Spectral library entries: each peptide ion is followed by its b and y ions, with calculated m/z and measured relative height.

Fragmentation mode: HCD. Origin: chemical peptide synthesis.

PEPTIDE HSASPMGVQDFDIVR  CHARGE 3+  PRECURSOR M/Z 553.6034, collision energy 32
(175.119 1508) y1
(225.098 658) b2
(240.614 1182) b5^2
(274.187 1223) y2
(296.135 334) b3
(306.134 641) b6^2
(325.187 219) y5^2
(334.645 1661) b7^2
(383.167 3467) b4
(384.179 644) b8^2
(387.271 2482) y3
(446.730 337) y7^2
(480.220 459) b5
(496.264 50) y8^2
(502.298 2312) y4
(505.722 108) b10^2
(590.295 46) y10^2
(611.261 1715) b6
(638.821 62) y11^2
(649.367 4099) y5
(668.282 10000) b7
(764.394 6519) y6
(767.350 2094) b8
(892.452 5718) y7
(895.409 151) b9
(991.521 241) y8
(1010.436 272) b10
(1048.542 855) y9
(1179.583 64) y10
(1272.531 97) b12

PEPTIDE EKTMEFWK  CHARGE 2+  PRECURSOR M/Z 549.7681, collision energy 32
(147.113 5557) y1
(258.145 1404) b2
(305.155 191) y4^2
(333.192 4690) y2
(359.193 667) b3
(480.261 3423) y3
(485.247 1423) y7^2
(490.233 267) b4
(609.303 3032) y4
(619.276 349) b5
(740.344 3738) y5
(766.344 290) b6
(841.391 10000) y6
(969.486 252) y7

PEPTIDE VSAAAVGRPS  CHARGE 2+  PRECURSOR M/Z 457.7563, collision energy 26
(106.050 116) y1
(187.108 4023) b2
(203.103 1715) y2
(258.145 2307) b3
(258.150 2307) y5^2
(293.669 765) y6^2
(329.182 3132) b4
(329.188 3132) y7^2
(356.709 282) b8^2
(359.204 497) y3
(364.706 762) y8^2
(400.219 3040) b5
(405.235 20) b9^2
(408.222 386) y9^2
(416.225 9844) y4
(499.287 668) b6
(515.294 8257) y5
(556.309 44) b7
(586.331 10000) y6
(657.368 5620) y7
(712.410 1060) b8
(728.405 5591) y8
(815.437 3020) y9

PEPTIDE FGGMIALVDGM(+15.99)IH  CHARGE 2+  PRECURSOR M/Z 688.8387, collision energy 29
(156.077 2720) y1
(205.097 1210) b2
(262.119 8101) b3
(269.161 1256) y2
(393.159 5093) b4
(416.196 394) y3
(473.218 3025) y4
(492.763 100) y9^2
(506.243 1809) b5
(577.280 2249) b6
(588.245 4622) y5
(687.313 6021) y6
(690.364 803) b7
(789.433 398) b8
(800.397 5874) y7
(871.434 10000) y8
(904.460 78) b9
(984.518 3623) y9
(1115.559 250) y10
(1172.580 329) y11
(1221.601 79) b12
(1229.602 263) y12

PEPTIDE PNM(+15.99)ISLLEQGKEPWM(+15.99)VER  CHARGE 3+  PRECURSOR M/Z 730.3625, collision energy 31
(175.119 1997) y1
(212.103 6450) b2
(304.162 748) y2
(359.138 6685) b3
(368.676 184) y5^2
(403.230 615) y3
(417.202 1713) y6^2
(472.222 2966) b4
(545.771 249) y8^2
(550.265 803) y4
(559.254 1065) b5
(574.282 1259) y9^2
(614.324 168) b11^2
(638.311 1378) y10^2
(672.339 1931) b6
(678.845 1079) b12^2
(702.832 1439) y11^2
(727.371 1236) b13^2
(736.345 749) y5
(759.375 2081) y12^2
(785.423 1437) b7
(815.917 1124) y13^2
(833.397 10000) y6
(859.433 4685) y14^2
(914.465 726) b8
(915.975 2142) y15^2
(962.440 3394) y7
(989.492 1174) y16^2
(1042.524 287) b9
(1046.514 1084) y17^2
(1090.535 602) y8
(1147.556 2169) y9
(1275.615 734) y10
(1404.658 348) y11

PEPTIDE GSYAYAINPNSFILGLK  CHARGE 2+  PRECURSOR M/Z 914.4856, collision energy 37
(147.113 4065) y1
(260.197 1997) y2
(308.124 5552) b3
(317.218 3359) y3
(379.161 4338) b4
(430.302 6914) y4
(543.386 3342) y5
(613.262 1194) b6
(690.455 1479) y6
(777.487 1674) y7
(891.530 1271) y8
(988.583 10000) y9
(1102.625 4082) y10
(1215.710 1559) y11
(1286.747 2163) y12

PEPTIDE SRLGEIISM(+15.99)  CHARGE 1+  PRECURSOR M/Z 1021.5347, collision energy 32
(166.053 1924) y1
(244.140 4336) b2
(543.289 10000) b5
(769.457 3804) b7
(856.489 6343) b8

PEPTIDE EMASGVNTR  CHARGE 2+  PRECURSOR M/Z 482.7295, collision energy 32
(175.119 1063) y1
(245.143 75) y4^2
(261.090 1526) b2
(276.167 652) y2
(317.169 540) y6^2
(332.127 264) b3
(390.210 3860) y3
(418.208 72) y8^2
(489.278 1791) y4
(546.299 7007) y5
(575.249 141) b6
(633.331 8662) y6
(704.369 10000) y7
(835.409 296) y8

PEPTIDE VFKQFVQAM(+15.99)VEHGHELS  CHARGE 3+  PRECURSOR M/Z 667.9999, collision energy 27
(110.071 1436) immonium H
(247.144 2738) b2
(439.250 2299) b7^2
(503.298 2870) b4
(627.283 2155) y11^2
(662.342 7731) b11^2
(749.434 2451) b6
(750.351 2153) y13^2
(814.380 8781) y14^2
(827.912 3512) b14^2
(878.428 10000) y15^2
(892.433 7399) b15^2
(907.427 7002) y8

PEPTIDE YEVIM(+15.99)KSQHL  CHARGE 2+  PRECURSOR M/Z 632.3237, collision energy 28
(269.161 2695) y2
(293.113 10000) b2
(380.195 724) y6^2
(392.182 4360) b3
(436.737 1185) y7^2
(484.251 1652) y4
(486.271 4629) y8^2
(505.266 627) b4
(550.792 800) y9^2
(566.776 1729) b9^2
(612.346 2163) y5
(759.382 4309) y6
(780.396 382) b6
(872.466 4802) y7
(971.534 3303) y8
(995.487 865) b8
(1100.577 649) y9

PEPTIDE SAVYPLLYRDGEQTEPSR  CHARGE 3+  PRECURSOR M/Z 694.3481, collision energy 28
(159.076 625) b2
(175.119 313) y1
(258.145 1711) b3
(359.204 330) y3
(421.208 177) b4
(488.246 70) y4
(587.776 76) y10^2
(589.294 89) y5
(669.308 784) y11^2
(717.353 76) y6
(725.850 958) y12^2
(782.392 764) y13^2
(830.918 10000) y14^2
(903.417 248) y8
(912.450 3308) y15^2
(961.984 1323) y16^2